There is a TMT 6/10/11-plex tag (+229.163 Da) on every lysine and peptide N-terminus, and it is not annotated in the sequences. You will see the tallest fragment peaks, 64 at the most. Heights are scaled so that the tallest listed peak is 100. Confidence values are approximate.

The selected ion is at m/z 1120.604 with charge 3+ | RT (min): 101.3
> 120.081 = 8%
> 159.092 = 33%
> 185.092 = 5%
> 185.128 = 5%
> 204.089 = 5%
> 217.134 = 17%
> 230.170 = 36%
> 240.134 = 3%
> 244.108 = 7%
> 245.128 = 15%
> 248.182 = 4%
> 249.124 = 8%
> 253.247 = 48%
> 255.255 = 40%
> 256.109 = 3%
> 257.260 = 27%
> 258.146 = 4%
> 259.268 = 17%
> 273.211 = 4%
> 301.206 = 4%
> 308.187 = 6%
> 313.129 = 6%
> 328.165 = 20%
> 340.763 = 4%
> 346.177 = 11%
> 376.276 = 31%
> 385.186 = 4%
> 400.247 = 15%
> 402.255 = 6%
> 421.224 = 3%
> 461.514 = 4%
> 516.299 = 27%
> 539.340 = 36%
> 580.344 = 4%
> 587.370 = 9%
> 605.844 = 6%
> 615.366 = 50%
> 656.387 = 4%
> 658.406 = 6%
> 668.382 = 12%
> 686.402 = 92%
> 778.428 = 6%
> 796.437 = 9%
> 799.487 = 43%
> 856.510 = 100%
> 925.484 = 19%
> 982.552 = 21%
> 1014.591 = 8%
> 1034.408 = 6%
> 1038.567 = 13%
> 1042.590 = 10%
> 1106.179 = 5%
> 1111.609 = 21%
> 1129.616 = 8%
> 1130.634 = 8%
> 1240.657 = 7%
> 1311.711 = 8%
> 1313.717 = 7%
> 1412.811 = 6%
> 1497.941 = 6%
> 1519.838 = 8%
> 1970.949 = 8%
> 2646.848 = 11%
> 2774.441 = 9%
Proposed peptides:
  ATNVALGWSVALGSPFTFATTLEQEYK | 99%
Modifications: only the fixed ones; Formula: C150[13C]8H241N33[15N]2O45; Theoretical neutral mass: 3358.7855 Da; Intensity explained: 71%; Bond coverage: 18 of 26; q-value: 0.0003; Stretches of unproven order: V10-L12, G13-F18
Explained peaks: 120.08 = imm(F), 159.09 = imm(W), 185.09 = internal SP, 185.13 = internal AL, 217.13 = internal PF-CO, 230.17 = intact tag, 240.13 = internal SVA-H2O, 244.11 = internal GW, 245.13 = internal PF, 249.12 = internal FT, 258.15 = internal SVA, 273.21 = a(1), 301.21 = b(1), 328.17 = internal PFT-H2O, 346.18 = internal PFT, 376.28 = y(1), 402.26 = b(2), 516.30 = b(3), 539.34 = y(2), 587.37 = a(4), 615.37 = b(4), 658.41 = a(5), 668.38 = y(3), 686.40 = b(5), 778.43 = y(4)-H2O, 796.44 = y(4), 799.49 = b(6), 856.51 = b(7), 925.48 = y(5), 1014.59 = a(8), 1038.57 = y(6), 1042.59 = b(8), 1111.61 = b(9)-H2O, 1129.62 = b(9), 1240.66 = y(8), 1311.71 = y(9), 1412.81 = b(12)

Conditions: Source organism: Lathyrus oleraceus subsp. oleraceus. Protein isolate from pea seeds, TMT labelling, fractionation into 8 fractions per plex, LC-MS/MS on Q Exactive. Recorded for this sample: material: seed protein isolate. The peptides result from digestion with trypsin. Analysis was carried out on Q Exactive.